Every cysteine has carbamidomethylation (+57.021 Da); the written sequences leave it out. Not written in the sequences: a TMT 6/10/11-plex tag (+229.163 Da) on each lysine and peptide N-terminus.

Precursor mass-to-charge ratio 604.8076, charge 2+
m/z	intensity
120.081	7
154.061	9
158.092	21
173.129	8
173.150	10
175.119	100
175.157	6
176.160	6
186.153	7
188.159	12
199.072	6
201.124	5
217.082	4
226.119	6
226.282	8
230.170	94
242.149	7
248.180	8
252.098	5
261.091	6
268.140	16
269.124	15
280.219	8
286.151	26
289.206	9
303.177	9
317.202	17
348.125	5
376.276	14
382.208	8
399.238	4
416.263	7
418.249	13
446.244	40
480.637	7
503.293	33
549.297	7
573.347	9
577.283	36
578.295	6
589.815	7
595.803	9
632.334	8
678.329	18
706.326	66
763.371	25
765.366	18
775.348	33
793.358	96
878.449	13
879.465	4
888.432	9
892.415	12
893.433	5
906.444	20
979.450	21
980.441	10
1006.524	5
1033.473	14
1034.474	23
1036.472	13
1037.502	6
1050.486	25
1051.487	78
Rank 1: SEMESLQR
Reliability: 99%
Modifications: only the fixed ones | Elemental formula: C46[13C]4H86N13[15N]O18S | Precursor error: -5.2 ppm | Explained intensity: 67% | Source protein: Rho GTPase-activating protein 35 (ARHGAP35, Q9NRY4) | Position in protein: 1290-1297
Interpreted peaks: 175.12 = y1, 303.18 = y2, 416.26 = y3, 503.29 = y4, 632.33 = y5, 763.37 = y6, 892.42 = y7, 317.20 = b1, 446.24 = b2, 577.28 = b3, 706.33 = b4, 793.36 = b5, 906.44 = b6, 158.09 = y1-NH3, 286.15 = y2-NH3, 399.24 = y3-NH3, 775.35 = b5-H2O, 888.43 = b6-H2O, 289.21 = a1, 418.25 = a2, 678.33 = a4, 765.37 = a5, 878.45 = a6, 595.80 = precursor-H2O++, 173.13 = internal-SL-CO, 199.07 = internal-ES-H2O, 201.12 = internal-SL, 217.08 = internal-ES, 242.15 = internal-LQ, 261.09 = internal-EM, 348.13 = internal-MES, 230.17 = intact tag

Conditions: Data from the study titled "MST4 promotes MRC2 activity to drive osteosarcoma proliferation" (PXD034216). Sample: Homo sapiens. Conditions of this sample: strain: SaOS-2; material: osteosarcoma cells; tmt mix: MST4 overexpression and empty vector control, three replicates each. The peptides result from digestion with trypsin. Mass spectrometer: Orbitrap Fusion. Fragmentation method: HCD.